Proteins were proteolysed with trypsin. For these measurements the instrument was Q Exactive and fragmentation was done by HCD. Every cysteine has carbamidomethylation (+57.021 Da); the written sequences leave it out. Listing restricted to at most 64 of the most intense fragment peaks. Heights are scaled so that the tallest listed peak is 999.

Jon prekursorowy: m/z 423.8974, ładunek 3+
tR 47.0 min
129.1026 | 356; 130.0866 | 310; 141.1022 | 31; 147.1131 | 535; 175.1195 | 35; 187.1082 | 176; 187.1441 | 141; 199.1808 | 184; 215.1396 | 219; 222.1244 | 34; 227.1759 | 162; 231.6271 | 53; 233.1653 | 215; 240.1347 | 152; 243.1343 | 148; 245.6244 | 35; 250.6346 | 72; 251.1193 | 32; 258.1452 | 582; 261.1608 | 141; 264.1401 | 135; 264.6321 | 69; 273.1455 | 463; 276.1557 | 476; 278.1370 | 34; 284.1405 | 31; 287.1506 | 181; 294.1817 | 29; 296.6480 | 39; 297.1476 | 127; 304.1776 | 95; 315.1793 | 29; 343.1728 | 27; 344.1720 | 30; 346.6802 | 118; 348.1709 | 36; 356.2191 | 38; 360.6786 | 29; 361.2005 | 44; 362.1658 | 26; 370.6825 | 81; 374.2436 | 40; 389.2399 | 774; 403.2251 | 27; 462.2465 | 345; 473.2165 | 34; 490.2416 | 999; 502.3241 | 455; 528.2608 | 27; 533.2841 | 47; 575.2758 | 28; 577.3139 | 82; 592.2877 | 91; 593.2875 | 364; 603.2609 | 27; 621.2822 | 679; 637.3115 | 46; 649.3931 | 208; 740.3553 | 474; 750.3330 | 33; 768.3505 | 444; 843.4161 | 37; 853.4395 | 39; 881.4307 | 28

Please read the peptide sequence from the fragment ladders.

Neutral mass 1268.670 Da (precursor m/z 423.8974, 3+).

We read the y series from the C-terminus, starting from water plus a proton (19.018):
y1 147.1131: +128.0953 = K
y2 276.1557: +129.0426 = E
y3 389.2399: +113.0842 = L/I
y4 502.3241: +113.0842 = L/I
y5 649.3931: +147.0690 = F
Difference between MH+ and the last y ion: 620.28 = a stretch of undetermined residues

b series | from N-terminus | start H+ (1.007):
b2 304.1776: +303.1703 = a gap, perhaps F + R
b3 361.2005: +57.0229 = G
b4 490.2416: +129.0411 = E
b5 621.2822: +131.0406 = M
b6 768.3505: +147.0683 = F
b7 881.4307: +113.0802 = L/I
From the final b ion to the whole peptide (MH+ minus water): 370.24 = a stretch of undetermined residues

These steps get as far as <303.1703>GEMFLLEK, leaving the gaps open. I and L are not distinguished.

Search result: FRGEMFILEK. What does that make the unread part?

Gap 303.1703 -> FR (303.170)
The peptide's calculated mass is 1268.659 Da.

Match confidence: near certain, 99%
Explained peaks:
m/z 129.1026: y1-18
m/z 130.0866: y1-17
m/z 147.1131: y1
m/z 199.1808: internal IL-28
m/z 215.1396: internal LE-28
m/z 227.1759: internal IL
m/z 233.1653: internal FI-28
m/z 243.1343: internal LE
m/z 245.6244: b4^2+
m/z 258.1452: y2-18
m/z 261.1608: internal FI
m/z 276.1557: y2
m/z 287.1506: b2-17
m/z 304.1776: b2
m/z 343.1728: internal RGE
m/z 344.1720: b3-17
m/z 356.2191: internal ILE
m/z 361.2005: b3
m/z 374.2436: internal FIL
m/z 389.2399: y3
m/z 462.2465: a4
m/z 473.2165: b4-17
m/z 490.2416: b4
m/z 502.3241: y4
m/z 593.2875: a5
m/z 621.2822: b5
m/z 649.3931: y5
m/z 740.3553: a6
m/z 750.3330: b6-18
m/z 768.3505: b6
m/z 853.4395: a7
m/z 881.4307: b7